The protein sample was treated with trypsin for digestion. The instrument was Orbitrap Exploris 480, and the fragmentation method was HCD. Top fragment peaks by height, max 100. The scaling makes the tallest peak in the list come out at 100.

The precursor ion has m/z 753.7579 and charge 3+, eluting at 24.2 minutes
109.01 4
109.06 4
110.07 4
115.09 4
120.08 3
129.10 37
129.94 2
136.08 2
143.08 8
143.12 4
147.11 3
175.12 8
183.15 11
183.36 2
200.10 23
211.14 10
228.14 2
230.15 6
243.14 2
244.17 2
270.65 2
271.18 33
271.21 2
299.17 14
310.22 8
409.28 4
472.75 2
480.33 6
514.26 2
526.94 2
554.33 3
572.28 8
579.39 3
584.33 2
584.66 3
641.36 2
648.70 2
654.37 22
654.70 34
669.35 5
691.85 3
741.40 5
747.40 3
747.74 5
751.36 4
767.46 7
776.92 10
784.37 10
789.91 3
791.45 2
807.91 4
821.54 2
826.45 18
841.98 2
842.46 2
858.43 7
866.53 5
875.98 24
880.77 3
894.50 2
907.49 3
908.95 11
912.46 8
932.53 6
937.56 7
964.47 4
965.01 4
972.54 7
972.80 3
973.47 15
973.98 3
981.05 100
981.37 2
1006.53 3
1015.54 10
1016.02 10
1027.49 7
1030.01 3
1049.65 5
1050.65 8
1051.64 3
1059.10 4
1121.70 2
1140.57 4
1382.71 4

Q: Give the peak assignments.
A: 175.12 = y1, 572.28 = y5, 784.37 = y7, 912.46 = y8, 1027.49 = y9, 514.26 = y9++, 1140.57 = y10, 1382.71 = y12, 691.85 = y12++, 741.40 = y13++, 776.92 = y14++, 826.45 = y15++, 875.98 = y16++, 932.53 = y17++, 981.05 = y18++, 1059.10 = y20++, 143.08 = b2, 200.10 = b3, 299.17 = b4, 972.54 = y18-NH3++, 115.09 = a2, 271.18 = a4, 183.15 = internal PI-CO, 211.14 = internal PI, 228.14 = internal AGV, 310.22 = internal VPI, 409.28 = internal VPIV, 480.33 = internal PIVVA, 579.39 = internal PIVVAV

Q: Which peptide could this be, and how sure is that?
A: AAGVPIVVAVNKIDKPDANPDR, probability 99%
Likely also present: TKTDMTAFNQALAVGRPPNVK, charge 3, m/z 753.74; its peaks: 147.11 = y1, 230.15 = b2, 554.33 = y5, 767.46 = y7, 866.53 = y8, 937.56 = y9, 1050.65 = y10